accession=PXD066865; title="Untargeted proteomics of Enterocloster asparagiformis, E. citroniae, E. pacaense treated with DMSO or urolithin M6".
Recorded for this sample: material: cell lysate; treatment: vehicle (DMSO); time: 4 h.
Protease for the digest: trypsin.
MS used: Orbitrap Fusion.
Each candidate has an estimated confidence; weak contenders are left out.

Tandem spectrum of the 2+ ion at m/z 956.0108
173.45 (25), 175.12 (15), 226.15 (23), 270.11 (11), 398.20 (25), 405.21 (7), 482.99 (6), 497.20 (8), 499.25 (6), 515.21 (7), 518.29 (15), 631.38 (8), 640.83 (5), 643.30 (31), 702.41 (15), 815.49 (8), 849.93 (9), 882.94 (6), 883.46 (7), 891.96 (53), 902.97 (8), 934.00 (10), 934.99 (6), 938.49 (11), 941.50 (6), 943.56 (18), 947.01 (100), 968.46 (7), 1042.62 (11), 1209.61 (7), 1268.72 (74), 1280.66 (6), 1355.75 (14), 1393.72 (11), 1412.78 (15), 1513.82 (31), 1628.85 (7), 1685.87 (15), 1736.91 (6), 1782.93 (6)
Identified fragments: 175.12 y1 +R, 405.21 y3 +TE, 518.29 y4 +L, 631.38 y5 +I, 702.41 y6 +A, 815.49 y7 +I, 943.56 y8 +Q, 1042.62 y9 +V, 1268.72 y11 +PE, 1355.75 y12 +S, 1412.78 y13 +G, 1513.82 y14 +T, 1628.85 y15 +D, 1685.87 y16 +G, 1782.93 y17 +P, 891.96 y17²⁺, 226.15 b2 +KP, 398.20 b4 +GD, 499.25 b5 +T, 643.30 b7 +GS, 968.46 b10 +PEV, 1209.61 b12 +QI, 1280.66 b13 +A, 640.83 b13²⁺, 1393.72 b14 +I, 1736.91 b17 +LTE, 883.46 y17-NH3²⁺, 947.01 prec-H2O²⁺, 270.11 int. PGD, 515.21 int. PGDTGS
Proposed peptides:
#1 KPGDTGSPEVQIAILTER (near certain, 99%)
Modified residues: none
Formula: C82H139N23O29
Mass error: -2.0 ppm
Matched intensity: 85%
Backbone bonds with an ion: 15 of 17
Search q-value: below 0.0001
Neutral mass: 1910.007 Da